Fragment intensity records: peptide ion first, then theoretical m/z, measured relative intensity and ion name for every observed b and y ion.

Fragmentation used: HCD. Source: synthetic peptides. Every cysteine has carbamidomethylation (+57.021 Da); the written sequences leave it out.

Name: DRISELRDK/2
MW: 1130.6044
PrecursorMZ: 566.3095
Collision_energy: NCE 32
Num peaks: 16
147.113 40 y1
262.140 30 y2
272.135 90 b2
385.219 20 b3
418.241 10 y3
430.745 20 y7++
435.743 270 b7++
472.251 20 b4
493.257 739 b8++
508.796 999 y8++
531.325 260 y4
601.294 290 b5
660.367 20 y5
714.378 50 b6
747.400 130 y6
860.484 160 y7

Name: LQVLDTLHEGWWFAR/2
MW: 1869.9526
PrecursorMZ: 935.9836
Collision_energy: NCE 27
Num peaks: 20
175.119 143 y1
242.150 999 b2
341.218 714 b3
393.224 143 y3
569.329 143 b5
579.304 285 y4
670.377 143 b6
765.878 428 y12++
783.461 143 b7
815.412 999 y13++
822.405 571 y6
879.442 143 y14++
920.520 285 b8
951.447 571 y7
1049.563 285 b9
1088.506 999 y8
1201.590 285 y9
1302.638 285 y10
1417.665 428 y11
1530.749 143 y12

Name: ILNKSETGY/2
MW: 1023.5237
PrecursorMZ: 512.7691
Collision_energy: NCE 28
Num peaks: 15
182.081 300 y1
227.175 330 b2
239.103 230 y2
340.150 70 y3
341.218 40 b3
456.227 40 y8++
469.313 10 b4
556.225 30 y5
556.345 10 b5
684.320 120 y6
685.388 30 b6
786.436 70 b7
798.363 999 y7
843.457 90 b8
911.447 390 y8

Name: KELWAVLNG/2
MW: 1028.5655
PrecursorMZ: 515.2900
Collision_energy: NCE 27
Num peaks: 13
190.082 300 y2
258.145 50 b2
303.166 110 y3
364.211 50 b6++
371.229 80 b3
402.235 20 y4
420.753 20 b7++
473.272 10 y5
557.308 60 b4
628.345 250 b5
659.351 10 y6
727.414 999 b6
840.498 370 b7

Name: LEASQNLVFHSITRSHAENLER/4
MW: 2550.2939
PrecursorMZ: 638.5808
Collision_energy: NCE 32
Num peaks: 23
175.119 211 y1
243.134 596 b2
314.171 77 b3
517.266 115 y13+++
599.311 77 y15+++
606.808 135 y10++
637.006 77 y16+++
643.305 77 b6
660.331 77 y5
663.350 77 y11++
675.020 115 y17+++
706.866 442 y12++
712.359 192 b19+++
731.368 77 y6
746.717 403 y19+++
770.396 519 y20+++
775.395 634 y13++
813.411 192 y21+++
848.929 807 y14++
898.464 999 y15++
955.006 211 y16++
1012.027 500 y17++
1068.035 77 b19++

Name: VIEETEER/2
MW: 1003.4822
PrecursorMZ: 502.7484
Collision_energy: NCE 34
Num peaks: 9
175.119 90 y1
213.160 170 b2
304.162 120 y2
342.202 20 b3
433.204 40 y3
534.252 150 y4
663.294 220 y5
792.337 999 y6
905.421 130 y7